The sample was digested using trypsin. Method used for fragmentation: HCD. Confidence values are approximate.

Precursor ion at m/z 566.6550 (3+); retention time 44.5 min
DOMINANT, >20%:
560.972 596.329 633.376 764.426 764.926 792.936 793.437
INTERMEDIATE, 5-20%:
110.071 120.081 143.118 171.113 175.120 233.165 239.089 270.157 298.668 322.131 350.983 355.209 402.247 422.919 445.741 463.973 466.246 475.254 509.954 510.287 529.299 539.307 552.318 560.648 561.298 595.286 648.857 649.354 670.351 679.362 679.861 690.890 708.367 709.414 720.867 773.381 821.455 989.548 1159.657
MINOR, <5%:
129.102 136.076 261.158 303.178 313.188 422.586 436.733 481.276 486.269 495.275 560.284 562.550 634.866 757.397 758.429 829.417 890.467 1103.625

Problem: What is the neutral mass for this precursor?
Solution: Computed: 1696.943 Da. Method: (m/z − 1.00728) × 3.

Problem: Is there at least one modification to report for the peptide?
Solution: No modification to report.

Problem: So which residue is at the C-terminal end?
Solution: R, arginine.

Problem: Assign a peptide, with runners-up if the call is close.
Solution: LGFDTRVTVLGHVQR
Assignment confidence: secure

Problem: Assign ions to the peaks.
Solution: 175.120 = y1, 303.178 = y2, 402.247 = y3, 539.307 = y4, 270.157 = y4(2+), 596.329 = y5, 298.668 = y5(2+), 709.414 = y6, 355.209 = y6(2+), 633.376 = y11(2+), 690.890 = y12(2+), 764.426 = y13(2+), 509.954 = y13(3+), 792.936 = y14(2+), 171.113 = b2, 890.467 = b8, 445.741 = b8(2+), 989.548 = b9, 495.275 = b9(2+), 1159.657 = b11, 648.857 = b12(2+), 436.733 = b8-H2O(2+), 486.269 = b9-H2O(2+), 143.118 = a2, 560.648 = p-H2O(3+), 560.972 = p-NH3(3+), 110.071 = imm(H), 120.081 = imm(F), 510.287 = y13(3+) M+1, 649.354 = b12(2+) M+1, 764.926 = y13(2+) M+1, 793.437 = y14(2+) M+1